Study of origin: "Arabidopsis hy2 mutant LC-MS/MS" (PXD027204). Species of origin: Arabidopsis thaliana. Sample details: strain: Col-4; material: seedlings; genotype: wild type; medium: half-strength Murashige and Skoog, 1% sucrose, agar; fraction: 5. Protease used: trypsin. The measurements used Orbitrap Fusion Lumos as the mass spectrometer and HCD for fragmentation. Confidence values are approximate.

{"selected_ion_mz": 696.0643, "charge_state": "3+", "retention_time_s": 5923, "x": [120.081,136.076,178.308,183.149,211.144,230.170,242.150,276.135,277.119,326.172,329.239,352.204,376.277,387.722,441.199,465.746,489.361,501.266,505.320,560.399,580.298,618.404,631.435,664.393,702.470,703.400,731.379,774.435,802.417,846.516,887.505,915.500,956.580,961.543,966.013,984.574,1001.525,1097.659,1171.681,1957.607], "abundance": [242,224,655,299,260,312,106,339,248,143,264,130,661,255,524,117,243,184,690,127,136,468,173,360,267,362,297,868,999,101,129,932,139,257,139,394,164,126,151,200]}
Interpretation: [TMT6plex]-DESIGALPIDDLIEK[TMT6plex] (secure, 99%)
PTMs: a TMT 6/10/11-plex tag on the N-terminus and a TMT 6/10/11-plex tag on K15
Chemical formula: C87[13C]8H158N18[15N]2O31
Precursor error: +4.8 ppm
Explained intensity: 45%
Backbone bonds with an ion: 8 of 14
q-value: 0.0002
Taxon: Arabidopsis thaliana
Measured neutral mass: 2085.171 Da
Order taken from the database: D1-G5, P8-I9, D11-L12
Ions assigned: y1+ (376.277); y2+ (505.320); y3+ (618.404); y5+ (846.516); y6+ (961.543); y8+ (1171.681); b5+ (731.379); b6+ (802.417); b7+ (915.500); a7+ (887.505); int IGA (242.150); int PID (326.172); int PIDD (441.199); whole tag (230.170)